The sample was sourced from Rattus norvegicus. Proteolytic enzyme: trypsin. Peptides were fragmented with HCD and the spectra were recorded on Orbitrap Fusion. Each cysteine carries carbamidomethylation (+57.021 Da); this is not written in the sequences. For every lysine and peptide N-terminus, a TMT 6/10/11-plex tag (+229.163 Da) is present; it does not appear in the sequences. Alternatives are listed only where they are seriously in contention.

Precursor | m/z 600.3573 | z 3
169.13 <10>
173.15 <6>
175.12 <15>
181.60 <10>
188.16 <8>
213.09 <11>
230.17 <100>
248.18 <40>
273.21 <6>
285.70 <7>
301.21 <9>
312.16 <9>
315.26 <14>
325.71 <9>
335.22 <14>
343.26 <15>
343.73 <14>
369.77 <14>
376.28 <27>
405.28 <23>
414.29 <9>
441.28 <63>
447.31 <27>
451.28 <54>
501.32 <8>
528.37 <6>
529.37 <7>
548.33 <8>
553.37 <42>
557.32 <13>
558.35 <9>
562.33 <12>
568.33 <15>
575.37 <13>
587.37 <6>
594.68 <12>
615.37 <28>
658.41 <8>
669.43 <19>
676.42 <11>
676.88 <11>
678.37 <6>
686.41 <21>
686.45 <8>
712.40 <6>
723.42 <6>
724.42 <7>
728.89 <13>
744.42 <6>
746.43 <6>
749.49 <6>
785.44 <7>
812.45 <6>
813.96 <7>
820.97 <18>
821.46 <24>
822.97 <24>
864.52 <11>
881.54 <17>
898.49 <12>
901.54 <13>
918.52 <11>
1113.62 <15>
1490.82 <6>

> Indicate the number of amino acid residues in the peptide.
Length: 12 residues.

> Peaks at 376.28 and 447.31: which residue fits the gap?
Peak-to-peak difference 71.03; matches alanine (A), residue mass 71.04.

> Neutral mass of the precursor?
It comes to 1798.050 Da, via (m/z − 1.00728) × 3.

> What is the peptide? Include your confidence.
ALRPVDQNTQAK
Confidence in the match: 99%

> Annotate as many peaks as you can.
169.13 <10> ?
173.15 <6> ?
175.12 <15> ?
181.60 <10> ?
188.16 <8> ?
213.09 <11> ?
230.17 <100> intact tag
248.18 <40> ?
273.21 <6> a1+
285.70 <7> b3++
301.21 <9> b1+
312.16 <9> int(PVD)
315.26 <14> ?
325.71 <9> b4-NH3++
335.22 <14> ?
343.26 <15> ?
343.73 <14> ?
369.77 <14> ?
376.28 <27> y1+
405.28 <23> ?
414.29 <9> b2+
441.28 <63> b6++
447.31 <27> y2+
451.28 <54> ?
501.32 <8> ?
528.37 <6> ?
529.37 <7> ?
548.33 <8> ?
553.37 <42> b3-NH3+
557.32 <13> ?
558.35 <9> y3-NH3+
562.33 <12> b8++
568.33 <15> ?
575.37 <13> y3+
587.37 <6> ?
594.68 <12> precursor-NH3+++
615.37 <28> ?
658.41 <8> y4-H2O+
669.43 <19> ?
676.42 <11> y4+
676.88 <11> b10++
678.37 <6> ?
686.41 <21> ?
686.45 <8> ?
712.40 <6> b11++
723.42 <6> ?
724.42 <7> ?
728.89 <13> ?
744.42 <6> ?
746.43 <6> ?
749.49 <6> b5-NH3+
785.44 <7> ?
812.45 <6> ?
813.96 <7> ?
820.97 <18> ?
821.46 <24> ?
822.97 <24> ?
864.52 <11> b6-NH3+
881.54 <17> b6+
898.49 <12> ?
901.54 <13> ?
918.52 <11> y6+
1113.62 <15> ?
1490.82 <6> ?

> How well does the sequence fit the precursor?
Referenced to the computed m/z of 600.3562, the error is +1.9 ppm.

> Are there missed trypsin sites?
No site was missed.

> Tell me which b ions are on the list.
b1, b2, b3, b6, b8, b10 and b11.